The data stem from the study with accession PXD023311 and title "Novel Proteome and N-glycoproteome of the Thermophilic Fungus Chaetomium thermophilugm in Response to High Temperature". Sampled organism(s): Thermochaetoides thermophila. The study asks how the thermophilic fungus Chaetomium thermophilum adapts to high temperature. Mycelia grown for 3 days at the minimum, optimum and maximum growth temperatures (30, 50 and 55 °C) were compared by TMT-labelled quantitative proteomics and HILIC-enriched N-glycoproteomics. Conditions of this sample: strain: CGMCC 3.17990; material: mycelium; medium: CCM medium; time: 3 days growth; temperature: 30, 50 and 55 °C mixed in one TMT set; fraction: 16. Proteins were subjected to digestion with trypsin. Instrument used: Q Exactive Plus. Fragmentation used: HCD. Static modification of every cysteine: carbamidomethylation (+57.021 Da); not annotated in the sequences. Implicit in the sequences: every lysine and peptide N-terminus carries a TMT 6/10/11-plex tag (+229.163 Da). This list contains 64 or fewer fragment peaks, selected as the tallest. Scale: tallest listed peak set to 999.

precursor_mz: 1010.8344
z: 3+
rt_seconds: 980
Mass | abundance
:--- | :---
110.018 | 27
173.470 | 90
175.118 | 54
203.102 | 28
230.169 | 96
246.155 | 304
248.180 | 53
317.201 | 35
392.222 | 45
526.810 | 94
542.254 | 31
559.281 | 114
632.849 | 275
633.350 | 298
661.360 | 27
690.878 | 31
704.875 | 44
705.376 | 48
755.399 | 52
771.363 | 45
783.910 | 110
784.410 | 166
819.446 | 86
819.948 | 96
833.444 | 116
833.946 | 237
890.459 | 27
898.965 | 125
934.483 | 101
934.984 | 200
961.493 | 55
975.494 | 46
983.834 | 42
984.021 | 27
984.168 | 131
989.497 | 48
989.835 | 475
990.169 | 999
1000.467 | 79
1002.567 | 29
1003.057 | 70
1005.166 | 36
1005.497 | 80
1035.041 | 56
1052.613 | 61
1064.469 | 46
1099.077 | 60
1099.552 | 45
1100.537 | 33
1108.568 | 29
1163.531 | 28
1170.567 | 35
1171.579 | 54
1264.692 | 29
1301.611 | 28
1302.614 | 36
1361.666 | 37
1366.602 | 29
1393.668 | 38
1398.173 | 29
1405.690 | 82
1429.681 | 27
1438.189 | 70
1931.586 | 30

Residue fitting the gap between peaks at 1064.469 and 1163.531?
Spacing 99.062 -> valine (V), residue mass 99.068.

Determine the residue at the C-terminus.
Arginine [R].

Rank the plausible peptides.
1. STYKNPDGSTGVMAVTQM(ox)EPTDAR - 0.99

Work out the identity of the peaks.
y1 at 175.118 | y2 at 246.155 | y5 at 559.281 | y9 at 1064.469 | y10 at 1163.531 | b1 at 317.201 | b5 at 1052.613 | b5^2 at 526.810 | b7 at 1264.692 | b7^2 at 632.849 | b8^2 at 661.360 | b9^2 at 704.875 | b10^2 at 755.399 | b11^2 at 783.910 | b12^2 at 833.444 | b13^2 at 898.965 | b14^2 at 934.483 | b15^2 at 984.021 | y5-NH3 at 542.254 | y7-CH4SO at 771.363 | y9-CH4SO at 1000.467 | y11-CH4SO at 1170.567 | y12-CH4SO at 1301.611 | b13-NH3^2 at 890.459 | precursor-CH4SO^3 at 989.497 | precursor-NH3^3 at 1005.166 | tag ion at 230.169 | b7^2+i at 633.350 | b9^2+i at 705.376 | b11^2+i at 784.410 | b14^2+i at 934.984 | precursor-NH3^3+i at 1005.497 | y12-CH4SO+i at 1302.614

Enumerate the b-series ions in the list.
b1, b5, b7, b8, b9, b10, b11, b12, b13, b14 and b15.